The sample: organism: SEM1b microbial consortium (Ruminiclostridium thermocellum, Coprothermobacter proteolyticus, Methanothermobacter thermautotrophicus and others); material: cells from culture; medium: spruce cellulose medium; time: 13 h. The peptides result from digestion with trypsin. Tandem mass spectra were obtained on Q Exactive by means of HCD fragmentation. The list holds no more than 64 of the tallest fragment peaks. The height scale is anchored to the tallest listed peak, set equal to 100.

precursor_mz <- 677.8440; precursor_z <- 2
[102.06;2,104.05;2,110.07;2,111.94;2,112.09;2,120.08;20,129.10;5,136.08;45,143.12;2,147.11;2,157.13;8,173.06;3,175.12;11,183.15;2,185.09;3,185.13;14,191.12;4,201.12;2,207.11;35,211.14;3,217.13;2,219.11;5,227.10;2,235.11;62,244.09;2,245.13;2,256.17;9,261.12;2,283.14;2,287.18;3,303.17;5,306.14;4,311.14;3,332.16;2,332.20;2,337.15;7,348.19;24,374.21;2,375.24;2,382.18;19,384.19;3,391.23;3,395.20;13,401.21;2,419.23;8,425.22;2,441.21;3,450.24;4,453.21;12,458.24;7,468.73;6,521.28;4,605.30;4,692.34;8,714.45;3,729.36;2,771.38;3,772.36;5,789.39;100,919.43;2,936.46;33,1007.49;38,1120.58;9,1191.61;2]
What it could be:
  YALAFPSFGPER | very high, 99%
Mods: none; Molecular formula: C65H91N15O17; Monoisotopic mass: 1353.6717 Da; Share of listed intensity explained: 83%; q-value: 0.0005; Source protein: Pyruvate/ketoisovalerate oxidoreductase, gamma subunit (Cthe_2794, A3DJ64); Residues: 32-43; Neutral mass: 1353.673 Da
Assigned peaks: 789.39 = y7+; 235.11 = b2+; 136.08 = imm(Y); 1007.49 = y9+; 207.11 = a2+; 936.46 = y8+; 348.19 = b3+; 120.08 = imm(F); 185.13 = AL internal; 395.20 = y7++; 175.12 = y1+; 1120.58 = y10+; 256.17 = ALA internal; 692.34 = y6+; 157.13 = AL-CO internal; 419.23 = b4+; 458.24 = y4+; 468.73 = y8++; 219.11 = AF internal; 772.36 = y7-NH3+; 605.30 = y5+; 191.12 = AF-CO internal; 391.23 = a4+; 384.19 = y3-NH3+; 441.21 = y4-NH3+; 771.38 = y7-H2O+; 185.09 = PS internal; 332.20 = LAF internal; 1191.61 = y11+; 102.06 = imm(E); 227.10 = PE internal; 217.13 = FP-CO internal; 919.43 = y8-NH3+; 245.13 = FP internal; 401.21 = y3+; 332.16 = FPS internal; 112.09 = imm(R-NH3)